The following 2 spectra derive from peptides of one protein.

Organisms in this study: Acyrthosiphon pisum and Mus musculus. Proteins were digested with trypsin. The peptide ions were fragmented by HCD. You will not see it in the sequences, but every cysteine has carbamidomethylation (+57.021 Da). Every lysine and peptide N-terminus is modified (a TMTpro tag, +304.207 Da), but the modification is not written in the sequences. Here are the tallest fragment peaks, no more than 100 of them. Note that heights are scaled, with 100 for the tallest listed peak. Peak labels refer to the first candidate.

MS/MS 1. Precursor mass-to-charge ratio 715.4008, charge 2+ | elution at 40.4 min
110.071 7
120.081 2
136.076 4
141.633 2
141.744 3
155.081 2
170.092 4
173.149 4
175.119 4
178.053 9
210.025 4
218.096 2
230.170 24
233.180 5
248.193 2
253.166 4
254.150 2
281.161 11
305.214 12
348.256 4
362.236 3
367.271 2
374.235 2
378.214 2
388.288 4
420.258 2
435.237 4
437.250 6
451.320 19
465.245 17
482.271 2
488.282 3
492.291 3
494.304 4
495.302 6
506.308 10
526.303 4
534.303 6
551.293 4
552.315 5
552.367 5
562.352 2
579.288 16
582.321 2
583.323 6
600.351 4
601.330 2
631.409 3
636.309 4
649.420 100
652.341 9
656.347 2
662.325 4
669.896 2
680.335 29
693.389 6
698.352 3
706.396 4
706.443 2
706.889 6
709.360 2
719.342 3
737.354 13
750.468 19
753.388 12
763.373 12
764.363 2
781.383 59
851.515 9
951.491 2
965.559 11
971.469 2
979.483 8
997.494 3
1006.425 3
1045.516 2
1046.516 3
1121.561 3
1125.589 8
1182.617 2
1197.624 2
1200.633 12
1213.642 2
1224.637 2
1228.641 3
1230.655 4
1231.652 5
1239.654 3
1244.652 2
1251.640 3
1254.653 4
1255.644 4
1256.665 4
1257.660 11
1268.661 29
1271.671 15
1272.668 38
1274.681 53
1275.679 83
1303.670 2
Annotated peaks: y1+ +K = 451.320; y2+ +T = 552.367; y3+ +P = 649.420; y4+ +T = 750.468; y5+ +T = 851.515; y6+ +N = 965.559; b1+ +C = 465.245; b2+ +N = 579.288; b3+ +T = 680.335; b4+ +T = 781.383; b6+ +PT = 979.483; y3-H2O+ = 631.409; b3-H2O+ = 662.325; b4-H2O+ = 763.373; b4-NH3+ = 764.363; a1+ = 437.250; a2+ = 551.293; a3+ = 652.341; a4+ = 753.388; a6+ = 951.491; p-H2O++ = 706.396; p-NH3++ = 706.889; intact tag = 305.214
Peptide: CNTTPTK, 99%

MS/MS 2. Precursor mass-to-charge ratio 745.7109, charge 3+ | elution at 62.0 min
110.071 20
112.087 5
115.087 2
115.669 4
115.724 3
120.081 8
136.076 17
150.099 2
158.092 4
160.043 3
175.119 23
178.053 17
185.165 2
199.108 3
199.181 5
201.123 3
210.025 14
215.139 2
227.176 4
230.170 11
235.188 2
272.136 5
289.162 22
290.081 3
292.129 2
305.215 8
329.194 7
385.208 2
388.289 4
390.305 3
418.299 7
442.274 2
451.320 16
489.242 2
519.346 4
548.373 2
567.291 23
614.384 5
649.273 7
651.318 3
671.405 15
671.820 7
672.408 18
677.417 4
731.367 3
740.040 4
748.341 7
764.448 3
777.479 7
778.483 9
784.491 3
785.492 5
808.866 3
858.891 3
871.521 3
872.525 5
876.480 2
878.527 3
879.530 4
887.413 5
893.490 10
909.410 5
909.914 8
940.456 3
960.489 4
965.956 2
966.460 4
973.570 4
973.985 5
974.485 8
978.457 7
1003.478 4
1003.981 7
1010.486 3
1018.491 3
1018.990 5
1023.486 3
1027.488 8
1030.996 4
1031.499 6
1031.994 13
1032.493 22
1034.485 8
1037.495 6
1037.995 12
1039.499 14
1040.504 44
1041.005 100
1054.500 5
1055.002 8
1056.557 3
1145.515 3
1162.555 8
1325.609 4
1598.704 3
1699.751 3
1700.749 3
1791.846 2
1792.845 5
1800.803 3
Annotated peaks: y1+ +R = 175.119; y2+ +N = 289.162; y4+ +AE = 489.242; y5+ +C = 649.273; y6+ +V = 748.341; y10++ = 671.820; y14++ = 858.891; y15++ +T = 909.410; b1+ +L = 418.299; b2+ +T = 519.346; b4+ +TG = 677.417; b5+ +S = 764.448; b6+ +E = 893.490; b7+ +Y = 1056.557; b14++ = 973.985; y1-NH3+ = 158.092; y2-NH3+ = 272.136; y7-NH3+ = 887.413; y8-NH3+ = 1034.485; y10-NH3+ = 1325.609; y13-NH3+ = 1598.704; y14-NH3+ = 1699.751; y15-NH3+ = 1800.803; a1+ = 390.305; p-NH3+++ = 740.040; R-NH3 immonium = 112.087; F immonium = 120.081; Y immonium = 136.076; intact tag = 305.215; y15++ isotope = 909.914; b14++ isotope = 974.485; y14-NH3+ isotope = 1700.749
Peptide: LTTGSEYQFRVCAENR, 99%

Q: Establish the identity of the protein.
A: Titin (Ttn, A2ASS6, Mus musculus).